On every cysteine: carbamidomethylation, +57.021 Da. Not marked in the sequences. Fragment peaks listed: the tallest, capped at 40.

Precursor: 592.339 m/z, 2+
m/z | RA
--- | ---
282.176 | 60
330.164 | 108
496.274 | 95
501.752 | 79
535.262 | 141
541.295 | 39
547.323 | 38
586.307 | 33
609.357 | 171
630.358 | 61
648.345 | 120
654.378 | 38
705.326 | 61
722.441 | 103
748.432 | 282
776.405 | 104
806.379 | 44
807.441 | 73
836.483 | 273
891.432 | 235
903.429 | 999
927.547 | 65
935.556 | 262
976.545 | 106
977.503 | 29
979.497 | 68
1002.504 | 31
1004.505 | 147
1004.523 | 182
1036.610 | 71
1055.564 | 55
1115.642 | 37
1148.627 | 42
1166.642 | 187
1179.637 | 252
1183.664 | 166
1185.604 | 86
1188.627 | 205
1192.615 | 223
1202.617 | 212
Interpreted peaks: y4+ (496.274); y5+ +I (609.357); y6+ +I (722.441); y7+ +N (836.483); y8+ +V (935.556); prec+ (1183.664)
Proposed peptide: FTVNIISVYK
Certainty: 99%
Mods: none; Calculated mass: 1182.6649 Da; Intensity explained: 19%; Protein: Netrin-1 (Ntn1, O09118); Protein positions: 513-522; Species: Mus musculus; Measured neutral mass: 1182.663 Da

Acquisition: The sample material stems from Mus musculus. For digestion, trypsin was used. Source instrument: timsTOF Pro 2. Processing: isotope clusters collapsed and converted to charge 1; other peaks left as measured.